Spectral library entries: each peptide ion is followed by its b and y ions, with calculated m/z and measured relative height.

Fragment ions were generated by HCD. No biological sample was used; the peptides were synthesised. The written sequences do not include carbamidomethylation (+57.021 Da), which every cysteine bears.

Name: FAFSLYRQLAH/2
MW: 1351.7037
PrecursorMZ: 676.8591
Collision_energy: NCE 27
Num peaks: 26
156.08 100 y1+
219.11 23 b2+
227.11 30 y2+
340.20 3 y3+
366.18 6 b3+
394.21 1 y6++
450.76 1 y7++
453.21 4 b4+
468.26 2 y4+
494.27 8 y8++
507.26 3 b8++
563.81 2 b9++
566.30 2 b5+
567.81 41 y9++
599.32 1 b10++
603.32 16 y10++
624.36 9 y5+
787.42 21 y6+
885.46 4 b7+
900.51 11 y7+
987.54 21 y8+
1013.52 7 b8+
1126.60 19 b9+
1134.61 15 y9+
1197.64 68 b10+
1205.64 3 y10+

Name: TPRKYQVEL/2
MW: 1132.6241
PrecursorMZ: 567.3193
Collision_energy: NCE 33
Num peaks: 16
132.10 24 y1+
199.11 6 b2+
261.14 15 y2+
355.21 10 b3+
360.21 9 y3+
387.72 55 b6++
437.25 84 b7++
483.30 14 b4+
488.27 24 y4+
501.77 81 b8++
516.80 11 y8++
646.37 28 b5+
774.43 100 b6+
873.49 64 b7+
935.53 6 y7+
1002.54 22 b8+

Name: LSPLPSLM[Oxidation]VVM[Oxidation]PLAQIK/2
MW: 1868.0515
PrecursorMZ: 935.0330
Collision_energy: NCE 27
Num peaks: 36
147.11 2 y1+
201.12 1 b2+
260.20 3 y2+
298.18 12 b3+
388.26 3 y3+
411.26 10 b4+
459.29 4 y4+
508.31 2 b5+
572.38 1 y5+
581.32 1 y10++
595.34 1 b6+
637.86 2 y11++
669.43 12 y6+
681.38 1 y12++
708.43 3 b7+
729.91 100 y13++
786.45 3 y14++
816.46 7 y7+
834.97 52 y15++
855.46 1 b8+
878.49 7 y16++
915.53 6 y8+
954.53 2 b9+
1014.60 5 y9+
1053.60 1 b10+
1161.64 7 y10+
1200.64 2 b11+
1274.72 2 y11+
1361.75 3 y12+
1410.77 1 b13+
1458.81 27 y13+
1481.81 1 b14+
1571.89 1 y14+
1609.87 1 b15+
1668.94 1 y15+
1722.95 1 b16+